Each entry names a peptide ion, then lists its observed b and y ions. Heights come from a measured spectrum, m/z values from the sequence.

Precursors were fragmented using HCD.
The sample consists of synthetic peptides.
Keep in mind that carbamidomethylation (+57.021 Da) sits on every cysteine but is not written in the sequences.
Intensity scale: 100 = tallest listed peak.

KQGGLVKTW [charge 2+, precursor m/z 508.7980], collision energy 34
  205.097/83 <y1>
  257.161/17 <b2>
  306.145/100 <y2>
  314.182/2 <b3>
  406.753/27 <b8^2+>
  434.240/54 <y3>
  484.288/19 <b5>
  533.308/12 <y4>
  583.356/65 <b6>
  703.414/4 <y6>
  711.451/48 <b7>
  760.435/31 <y7>
  812.499/10 <b8>
  888.494/17 <y8>

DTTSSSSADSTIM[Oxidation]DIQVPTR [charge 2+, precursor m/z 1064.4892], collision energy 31
  175.119/11 <y1>
  217.082/6 <b2>
  318.130/2 <b3>
  373.219/100 <y3>
  405.162/2 <b4>
  472.288/19 <y4>
  600.346/21 <y5>
  713.430/15 <y6>
  737.295/2 <b8>
  828.457/11 <y7>
  852.322/2 <b9>
  939.354/4 <b10>
  975.493/14 <y8>
  1088.577/10 <y9>
  1189.625/7 <y10>
  1276.657/10 <y11>
  1391.683/15 <y12>
  1462.721/8 <y13>
  1549.753/8 <y14>
  1636.785/6 <y15>
  1723.817/2 <y16>

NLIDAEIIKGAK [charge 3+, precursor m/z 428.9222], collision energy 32
  138.089/5 <y3^2+>
  147.113/49 <y1>
  218.150/8 <y2>
  228.134/47 <b2>
  258.679/9 <y5^2+>
  275.171/80 <y3>
  315.221/16 <y6^2+>
  341.218/12 <b3>
  379.742/24 <y7^2+>
  403.266/80 <y4>
  415.261/56 <y8^2+>
  472.774/100 <y9^2+>
  516.350/87 <y5>
  529.316/29 <y10^2+>
  629.434/93 <y6>
  758.477/63 <y7>
  829.514/82 <y8>
  944.541/70 <y9>
  1067.609/7 <b10>

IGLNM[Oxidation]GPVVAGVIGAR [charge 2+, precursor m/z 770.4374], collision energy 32
  171.113/8 <b2>
  175.119/7 <y1>
  246.156/2 <y2>
  284.197/5 <b3>
  303.178/17 <y3>
  398.240/7 <b4>
  416.262/17 <y4>
  469.793/6 <y10^2+>
  515.330/4 <y5>
  545.275/5 <b5>
  571.821/4 <y12^2+>
  572.352/31 <y6>
  602.297/3 <b6>
  628.843/8 <y13^2+>
  643.389/65 <y7>
  713.895/1 <y15^2+>
  742.457/39 <y8>
  798.418/2 <b8>
  841.525/7 <y9>
  897.486/1 <b9>
  938.578/66 <y10>
  995.600/100 <y11>
  1124.613/1 <b12>
  1142.635/13 <y12>
  1256.678/5 <y13>

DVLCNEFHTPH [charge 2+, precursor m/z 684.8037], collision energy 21
  156.077/22 <y1>
  215.103/24 <b2>
  253.130/25 <y2>
  328.187/14 <b3>
  354.177/23 <y3>
  488.217/5 <b4>
  491.236/9 <y4>
  521.214/33 <y8^2+>
  577.756/100 <y9^2+>
  627.290/19 <y10^2+>
  638.305/13 <y5>
  731.303/9 <b6>
  767.347/8 <y6>
  878.371/4 <b7>
  881.390/17 <y7>
  1015.430/18 <b8>
  1041.421/23 <y8>
  1116.478/10 <b9>
  1154.505/8 <y9>
  1213.531/2 <b10>